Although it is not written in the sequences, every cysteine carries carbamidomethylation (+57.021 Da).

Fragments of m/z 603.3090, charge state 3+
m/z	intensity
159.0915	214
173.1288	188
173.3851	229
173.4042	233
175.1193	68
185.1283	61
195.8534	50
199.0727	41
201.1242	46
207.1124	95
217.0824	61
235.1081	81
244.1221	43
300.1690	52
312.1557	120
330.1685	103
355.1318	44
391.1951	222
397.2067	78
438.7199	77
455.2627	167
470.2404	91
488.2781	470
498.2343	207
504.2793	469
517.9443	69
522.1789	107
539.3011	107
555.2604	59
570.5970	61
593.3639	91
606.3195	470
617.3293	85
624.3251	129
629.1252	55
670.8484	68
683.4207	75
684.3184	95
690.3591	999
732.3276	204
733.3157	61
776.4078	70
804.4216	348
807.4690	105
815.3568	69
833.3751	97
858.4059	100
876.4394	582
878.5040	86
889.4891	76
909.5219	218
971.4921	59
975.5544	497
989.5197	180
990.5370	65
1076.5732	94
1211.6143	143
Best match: FSN(+0.98)GDPLTPADVVFSLK
Confidence in the match: strong
Elemental formula: C83H126N18O27
Theoretical neutral mass: 1806.9040 Da
Precursor mass error: +0.7 ppm
Source protein: Heme-binding protein A (hbpA, A0A0D8FTQ9)
Organism: Ferrimicrobium acidiphilum
Observed mass: 1806.905 Da
Ions assigned: 207.1124 a2, 235.1081 b2, 488.2781 y9 2+, 522.1789 b5, 593.3639 y5, 732.3276 b7, 807.4690 y7, 815.3568 b8-H2O, 833.3751 b8, 878.5040 y8, 975.5544 y9

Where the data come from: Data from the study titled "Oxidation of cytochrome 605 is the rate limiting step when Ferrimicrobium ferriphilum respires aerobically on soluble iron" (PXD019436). Sample origin: Ferrimicrobium acidiphilum DSM 19497. Experimental condition: run type: fraction series; strain: DSM 19497; material: cells; fraction: basic reverse phase fraction 12. Cleavage enzyme: trypsin. Acquisition details: instrument Orbitrap Fusion, fragmentation HCD.